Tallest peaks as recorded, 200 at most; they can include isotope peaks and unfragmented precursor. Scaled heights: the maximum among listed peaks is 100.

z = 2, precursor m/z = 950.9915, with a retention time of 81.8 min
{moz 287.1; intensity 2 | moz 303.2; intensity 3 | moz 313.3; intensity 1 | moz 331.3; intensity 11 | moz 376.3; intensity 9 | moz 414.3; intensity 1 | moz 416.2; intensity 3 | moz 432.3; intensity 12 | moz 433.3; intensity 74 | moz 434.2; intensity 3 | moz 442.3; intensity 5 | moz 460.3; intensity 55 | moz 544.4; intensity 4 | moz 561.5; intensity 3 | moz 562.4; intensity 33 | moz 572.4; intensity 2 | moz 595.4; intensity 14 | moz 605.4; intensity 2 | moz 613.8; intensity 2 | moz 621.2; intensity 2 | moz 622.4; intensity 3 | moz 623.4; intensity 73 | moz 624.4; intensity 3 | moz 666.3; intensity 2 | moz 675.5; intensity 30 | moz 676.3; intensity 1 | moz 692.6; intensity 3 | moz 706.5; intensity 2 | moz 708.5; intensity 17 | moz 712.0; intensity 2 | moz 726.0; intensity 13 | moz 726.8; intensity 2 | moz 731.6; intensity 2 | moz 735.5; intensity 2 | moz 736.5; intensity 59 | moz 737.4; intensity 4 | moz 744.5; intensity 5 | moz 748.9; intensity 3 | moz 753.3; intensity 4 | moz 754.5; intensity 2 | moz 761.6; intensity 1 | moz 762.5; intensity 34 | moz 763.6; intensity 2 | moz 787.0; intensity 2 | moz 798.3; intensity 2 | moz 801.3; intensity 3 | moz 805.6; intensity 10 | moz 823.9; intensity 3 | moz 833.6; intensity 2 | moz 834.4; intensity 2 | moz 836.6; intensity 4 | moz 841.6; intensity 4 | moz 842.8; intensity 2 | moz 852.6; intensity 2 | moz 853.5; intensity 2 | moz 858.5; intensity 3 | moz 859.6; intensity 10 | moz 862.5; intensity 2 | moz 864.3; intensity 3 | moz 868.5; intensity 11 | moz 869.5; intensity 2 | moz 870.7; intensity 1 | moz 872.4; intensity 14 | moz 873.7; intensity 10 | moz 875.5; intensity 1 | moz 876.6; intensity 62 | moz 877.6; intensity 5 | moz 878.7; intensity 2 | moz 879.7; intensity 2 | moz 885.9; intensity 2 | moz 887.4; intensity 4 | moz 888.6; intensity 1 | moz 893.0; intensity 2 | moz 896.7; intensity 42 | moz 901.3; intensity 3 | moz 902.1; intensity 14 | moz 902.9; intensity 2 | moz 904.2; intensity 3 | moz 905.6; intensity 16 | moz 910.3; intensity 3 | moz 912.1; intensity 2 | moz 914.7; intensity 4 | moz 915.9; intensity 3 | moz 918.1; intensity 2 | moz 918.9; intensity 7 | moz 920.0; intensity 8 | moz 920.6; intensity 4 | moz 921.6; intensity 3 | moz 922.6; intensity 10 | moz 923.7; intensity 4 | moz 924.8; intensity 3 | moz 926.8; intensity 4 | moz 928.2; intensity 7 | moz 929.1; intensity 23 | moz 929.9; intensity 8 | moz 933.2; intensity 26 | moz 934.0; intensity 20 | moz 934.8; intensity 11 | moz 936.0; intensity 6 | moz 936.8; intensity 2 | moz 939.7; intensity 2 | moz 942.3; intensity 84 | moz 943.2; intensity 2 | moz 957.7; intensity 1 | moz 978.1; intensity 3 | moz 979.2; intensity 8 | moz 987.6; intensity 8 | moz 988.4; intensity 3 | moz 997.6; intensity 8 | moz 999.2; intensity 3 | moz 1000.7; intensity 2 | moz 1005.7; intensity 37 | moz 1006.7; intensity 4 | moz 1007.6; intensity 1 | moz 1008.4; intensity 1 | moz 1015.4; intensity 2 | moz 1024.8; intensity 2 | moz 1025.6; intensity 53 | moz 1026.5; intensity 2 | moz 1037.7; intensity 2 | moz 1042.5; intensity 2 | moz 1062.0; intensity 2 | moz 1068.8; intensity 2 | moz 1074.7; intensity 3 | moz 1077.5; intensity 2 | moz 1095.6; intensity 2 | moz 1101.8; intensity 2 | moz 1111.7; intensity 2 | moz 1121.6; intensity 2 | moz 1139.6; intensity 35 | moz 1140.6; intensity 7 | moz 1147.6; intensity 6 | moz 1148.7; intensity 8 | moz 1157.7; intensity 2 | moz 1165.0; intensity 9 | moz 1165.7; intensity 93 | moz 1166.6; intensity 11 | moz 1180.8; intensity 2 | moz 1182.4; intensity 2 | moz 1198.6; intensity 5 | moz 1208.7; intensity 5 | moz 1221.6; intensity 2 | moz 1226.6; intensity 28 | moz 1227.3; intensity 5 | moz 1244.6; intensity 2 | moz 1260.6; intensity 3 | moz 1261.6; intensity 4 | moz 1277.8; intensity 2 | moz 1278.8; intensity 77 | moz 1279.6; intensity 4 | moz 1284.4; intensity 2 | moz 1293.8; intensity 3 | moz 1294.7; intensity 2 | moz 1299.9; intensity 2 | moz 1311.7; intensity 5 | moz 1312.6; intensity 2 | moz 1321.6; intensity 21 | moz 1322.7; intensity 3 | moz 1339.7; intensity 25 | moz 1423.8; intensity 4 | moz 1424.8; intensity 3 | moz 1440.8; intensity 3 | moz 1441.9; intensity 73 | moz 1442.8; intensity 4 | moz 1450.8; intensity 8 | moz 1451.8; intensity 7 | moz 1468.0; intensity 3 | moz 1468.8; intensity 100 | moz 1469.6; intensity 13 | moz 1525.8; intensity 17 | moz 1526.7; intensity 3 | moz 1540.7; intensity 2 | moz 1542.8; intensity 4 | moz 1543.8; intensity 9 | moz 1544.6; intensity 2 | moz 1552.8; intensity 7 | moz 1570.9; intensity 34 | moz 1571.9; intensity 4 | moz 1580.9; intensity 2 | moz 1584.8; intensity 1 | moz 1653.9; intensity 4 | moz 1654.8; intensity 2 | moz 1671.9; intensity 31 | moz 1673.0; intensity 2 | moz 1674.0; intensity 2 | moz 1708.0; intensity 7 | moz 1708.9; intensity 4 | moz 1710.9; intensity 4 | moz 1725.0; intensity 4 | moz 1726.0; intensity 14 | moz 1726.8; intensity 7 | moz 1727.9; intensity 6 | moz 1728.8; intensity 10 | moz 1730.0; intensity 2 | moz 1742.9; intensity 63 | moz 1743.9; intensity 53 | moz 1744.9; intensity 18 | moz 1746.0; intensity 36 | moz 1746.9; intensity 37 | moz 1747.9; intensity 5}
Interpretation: (+229.16)-TEYLC(+57.02)ENSLEGK(+229.16) (very high)
PTMs: a TMT 6/10/11-plex tag on the N-terminus, carbamidomethylation on C5 and a TMT 6/10/11-plex tag on K12
Monoisotopic mass: 1899.9654 Da
Precursor error: +1.6 ppm
Share of listed intensity explained: 64%
Bonds covered: 11 of 11
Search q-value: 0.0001
Protein: Vezatin (VEZT, Q9HBM0)
Residues: 661-672
Precursor neutral mass: 1899.968 Da
Fragment matches:
  331.3 b1
  376.3 y1
  432.3 a2
  433.3 y2
  434.2 y2 isotope
  442.3 b2-H2O
  460.3 b2
  544.4 y3-H2O
  562.4 y3
  595.4 a3
  623.4 b3
  624.4 b3 isotope
  675.5 y4
  676.3 y4 isotope
  708.5 a4
  736.5 b4
  737.4 b4 isotope
  762.5 y5
  763.6 y5 isotope
  859.6 y6-NH3
  868.5 a5
  876.6 y6
  877.6 y6 isotope
  896.7 b5
  942.3 prec-H2O++
  987.6 y7-H2O
  988.4 y7-H2O isotope
  997.6 a6
  1005.7 y7
  1006.7 y7 isotope
  1025.6 b6
  1026.5 b6 isotope
  1121.6 b7-H2O
  1139.6 b7
  1140.6 b7 isotope
  1147.6 y8-H2O
  1148.7 y8-NH3
  1165.7 y8
  1166.6 y8 isotope
  1198.6 a8
  1208.7 b8-H2O
  1226.6 b8
  1260.6 y9-H2O
  1278.8 y9
  1279.6 y9 isotope
  1311.7 a9
  1321.6 b9-H2O
  1339.7 b9
  1423.8 y10-H2O
  1440.8 a10
  1441.9 y10
  1442.8 y10 isotope
  1450.8 b10-H2O
  1468.8 b10
  1469.6 b10 isotope
  1525.8 b11
  1526.7 b11 isotope
  1552.8 y11-H2O
  1570.9 y11
  1571.9 y11 isotope

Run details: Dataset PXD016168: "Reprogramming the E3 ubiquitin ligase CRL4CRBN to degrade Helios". Sample: Homo sapiens. Conditions of this sample: run type: fraction series; strain: Jurkat; material: cells; health: T-cell acute lymphoblastic leukemia cell line; time: 4 hours; tmt channels: vehicle (DMSO) x3, ALV1 1 µM, ALV2 1 µM; fraction: 17. Digest: trypsin. Instrument: Orbitrap Fusion Lumos; fragmentation: CID. Fragments were measured at unit resolution, so match them within 0.5 m/z.